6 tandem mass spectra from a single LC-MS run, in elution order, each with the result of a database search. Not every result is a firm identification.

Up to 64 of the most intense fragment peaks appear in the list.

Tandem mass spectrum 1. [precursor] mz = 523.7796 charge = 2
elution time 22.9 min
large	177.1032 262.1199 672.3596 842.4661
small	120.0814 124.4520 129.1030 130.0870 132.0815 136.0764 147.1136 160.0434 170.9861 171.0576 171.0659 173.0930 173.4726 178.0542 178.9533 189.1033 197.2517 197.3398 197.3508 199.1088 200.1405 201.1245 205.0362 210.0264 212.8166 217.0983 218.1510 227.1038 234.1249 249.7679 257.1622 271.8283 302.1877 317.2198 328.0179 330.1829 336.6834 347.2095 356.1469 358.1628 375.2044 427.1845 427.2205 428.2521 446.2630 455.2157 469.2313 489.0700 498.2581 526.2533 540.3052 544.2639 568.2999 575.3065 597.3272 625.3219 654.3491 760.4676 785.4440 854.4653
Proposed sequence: (+57.02)-FGLPEEVAK, probability 85%
Mods: carbamidomethylation on the N-terminus
Formula: C48H75N11O15
Cleavages seen: 8 of 8
Peaks accounted for: imm. F at 120.08, y1-H2O+ at 129.10, y1-NH3+ at 130.09, y1+ at 147.11, a1+ at 177.10, internal-PE-CO at 199.11, y2-H2O+ at 200.14, y2-NH3+ at 201.12, y2+ at 218.15, internal-PE at 227.10, a2+ at 234.12, b2+ at 262.12, y3+ at 317.22, y6++ at 336.68, a3+ at 347.21, internal-PEE at 356.15, internal-EEV at 358.16, b3+ at 375.20, y4-H2O+ at 428.25, y4+ at 446.26, internal-PEEV at 455.22, internal-LPEE at 469.23, internal-PEEVA at 526.25, y5+ at 575.31, y6-H2O+ at 654.35, y6+ at 672.36, y7+ at 785.44, y8+ at 842.47

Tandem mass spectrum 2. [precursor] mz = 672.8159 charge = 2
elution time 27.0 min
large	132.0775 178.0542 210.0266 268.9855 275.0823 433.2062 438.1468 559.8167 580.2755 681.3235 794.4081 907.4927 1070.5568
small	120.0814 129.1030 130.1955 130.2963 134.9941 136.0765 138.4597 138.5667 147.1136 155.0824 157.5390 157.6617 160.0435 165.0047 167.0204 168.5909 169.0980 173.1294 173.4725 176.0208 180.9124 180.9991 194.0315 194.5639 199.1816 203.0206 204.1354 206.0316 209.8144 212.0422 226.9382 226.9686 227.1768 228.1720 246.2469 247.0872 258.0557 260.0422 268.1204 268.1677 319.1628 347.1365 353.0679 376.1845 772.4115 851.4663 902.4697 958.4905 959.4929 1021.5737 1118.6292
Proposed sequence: NC(+57.02)YLLTFGGN(+0.98)GK, probability 99%
Mods: carbamidomethylation on C2 and deamidation on N10
Formula: C59H89N15O19S
Cleavages seen: 10 of 11
Peaks accounted for: imm. F at 120.08, y1-H2O+ at 129.10, imm. Y at 136.08, y1+ at 147.11, y2+ at 204.14, a2+ at 247.09, b2-NH3+ at 258.06, b2+ at 275.08, y3+ at 319.16, y4+ at 376.18, y5+ at 433.21, b3+ at 438.15, y6+ at 580.28, y7+ at 681.32, y8+ at 794.41, y9+ at 907.49, y10+ at 1070.56

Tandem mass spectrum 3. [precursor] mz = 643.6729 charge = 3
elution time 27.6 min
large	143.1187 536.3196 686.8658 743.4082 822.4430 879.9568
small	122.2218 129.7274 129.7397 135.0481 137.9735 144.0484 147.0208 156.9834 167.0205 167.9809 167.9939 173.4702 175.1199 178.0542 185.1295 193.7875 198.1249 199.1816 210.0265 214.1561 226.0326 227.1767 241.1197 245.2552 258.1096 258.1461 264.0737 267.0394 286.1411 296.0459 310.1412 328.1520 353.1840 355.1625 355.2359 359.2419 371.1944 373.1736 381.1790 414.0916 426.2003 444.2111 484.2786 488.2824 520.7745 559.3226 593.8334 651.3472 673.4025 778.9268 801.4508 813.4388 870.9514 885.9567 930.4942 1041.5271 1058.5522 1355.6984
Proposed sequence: (+57.02)-IDSALADDLRENGLLTR, probability 80%
Peaks accounted for: a1+ at 143.12, y1+ at 175.12, internal-AL at 185.13, internal-LL-CO at 199.18, internal-LL at 227.18, a2+ at 258.15, b2+ at 286.14, b3-H2O+ at 355.16, internal-ALAD at 371.19, b3+ at 373.17, b4-H2O+ at 426.20, b4+ at 444.21, y9++ at 536.32, y10++ at 593.83, y11++ at 651.35, y6+ at 673.40, y12++ at 686.87, y13++ at 743.41, y14++ at 778.93, y15-H2O++ at 813.44, y15++ at 822.44, y16-H2O++ at 870.95, y16++ at 879.96, y12-NH3+ at 1355.70

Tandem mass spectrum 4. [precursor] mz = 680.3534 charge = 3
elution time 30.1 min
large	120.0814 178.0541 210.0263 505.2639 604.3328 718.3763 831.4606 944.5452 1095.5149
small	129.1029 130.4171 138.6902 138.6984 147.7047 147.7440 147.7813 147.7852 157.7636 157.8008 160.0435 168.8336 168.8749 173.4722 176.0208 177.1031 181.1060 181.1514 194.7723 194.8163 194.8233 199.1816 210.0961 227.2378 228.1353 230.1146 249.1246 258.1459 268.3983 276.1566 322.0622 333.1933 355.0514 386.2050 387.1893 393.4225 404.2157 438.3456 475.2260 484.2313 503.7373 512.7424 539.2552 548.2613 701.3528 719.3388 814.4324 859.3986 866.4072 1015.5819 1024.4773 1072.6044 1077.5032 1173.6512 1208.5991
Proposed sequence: (+57.02)-FKGEEAFTGAILNVTQEK, probability 25% or FK(+57.02)GEEAFTGAILNVTQEK, probability 20% or FKGE(+57.02)EAFTGAILNVTQEK, probability 5% or FKGEE(+57.02)AFTGAILNVTQEK, probability 5%
Peaks accounted for for the leading candidate: imm. F at 120.08, y1-H2O+ at 129.10, a1+ at 177.10, internal-LN at 228.14, internal-TQ at 230.11, internal-FT at 249.12, y2-H2O+ at 258.15, y2+ at 276.16, b2+ at 333.19, y3-H2O+ at 386.21, y3-NH3+ at 387.19, y3+ at 404.22, b8-H2O++ at 475.23, b8++ at 484.23, b9-H2O++ at 503.74, y4+ at 505.26, b9++ at 512.74, b10-H2O++ at 539.26, b10++ at 548.26, y5+ at 604.33, y6-NH3+ at 701.35, y6+ at 718.38, b6+ at 719.34, y7-NH3+ at 814.43, y7+ at 831.46, b7+ at 866.41, y8+ at 944.55, y9+ at 1015.58, b9+ at 1024.48, y10+ at 1072.60, b10-H2O+ at 1077.50, b10+ at 1095.51, y11+ at 1173.65, b11+ at 1208.60

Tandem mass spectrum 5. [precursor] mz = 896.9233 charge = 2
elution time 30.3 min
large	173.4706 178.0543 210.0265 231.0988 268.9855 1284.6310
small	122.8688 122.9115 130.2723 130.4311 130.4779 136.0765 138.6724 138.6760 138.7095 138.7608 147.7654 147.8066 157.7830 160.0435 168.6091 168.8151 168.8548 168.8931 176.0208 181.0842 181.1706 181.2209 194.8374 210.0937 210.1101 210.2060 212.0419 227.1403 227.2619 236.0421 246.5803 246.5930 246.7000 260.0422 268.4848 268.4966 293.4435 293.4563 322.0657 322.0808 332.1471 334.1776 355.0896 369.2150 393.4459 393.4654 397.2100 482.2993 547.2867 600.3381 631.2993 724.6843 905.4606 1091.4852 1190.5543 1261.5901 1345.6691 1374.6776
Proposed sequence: KVEGGWGDFDVAISTPD, probability 90%
Mods: none
Formula: C80H117N19O28
Cleavages seen: 6 of 16
Peaks accounted for: y2+ at 231.10, y3+ at 332.15, b4-NH3+ at 397.21, b12++ at 631.30, b10+ at 1091.49, b11+ at 1190.55, b12+ at 1261.59, b13+ at 1374.68

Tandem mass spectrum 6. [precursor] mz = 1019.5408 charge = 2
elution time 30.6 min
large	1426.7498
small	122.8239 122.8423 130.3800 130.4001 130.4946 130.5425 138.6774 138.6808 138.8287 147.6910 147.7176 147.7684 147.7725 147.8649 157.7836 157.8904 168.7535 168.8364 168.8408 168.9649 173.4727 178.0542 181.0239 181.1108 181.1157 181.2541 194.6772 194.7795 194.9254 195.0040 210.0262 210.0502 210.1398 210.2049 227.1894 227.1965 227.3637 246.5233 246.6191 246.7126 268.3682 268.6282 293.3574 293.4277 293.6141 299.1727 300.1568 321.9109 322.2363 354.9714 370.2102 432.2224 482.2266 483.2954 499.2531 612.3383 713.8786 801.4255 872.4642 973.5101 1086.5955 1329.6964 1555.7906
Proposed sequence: GLQALEPGWITAQQIEAGR, probability 99%
Mods: none
Formula: C90H144N26O28
Cleavages seen: 10 of 18
Peaks accounted for: b3+ at 299.17, b4+ at 370.21, y4+ at 432.22, b5+ at 483.30, internal-QQIE at 499.25, b6+ at 612.34, y13++ at 713.88, y7+ at 801.43, y8+ at 872.46, y9+ at 973.51, y10+ at 1086.60, y12+ at 1329.70, y13+ at 1426.75, y14+ at 1555.79

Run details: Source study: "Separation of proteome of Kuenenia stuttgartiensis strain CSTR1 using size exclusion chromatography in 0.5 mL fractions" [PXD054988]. Source organism: Candidatus Kuenenia stuttgartensis. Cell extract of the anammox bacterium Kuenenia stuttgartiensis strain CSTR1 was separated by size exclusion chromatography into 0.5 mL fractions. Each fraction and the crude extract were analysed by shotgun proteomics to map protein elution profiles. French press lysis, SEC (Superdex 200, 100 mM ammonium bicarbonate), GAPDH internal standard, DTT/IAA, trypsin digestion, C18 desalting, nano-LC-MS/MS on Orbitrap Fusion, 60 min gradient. The sample: run type: fraction series; strain: CSTR1; material: cell extract; extract: size exclusion fraction F4 (0.5 mL); fraction: F4. Peptides were produced with trypsin as the protease. Fragment spectra were generated by HCD and measured on Orbitrap Fusion.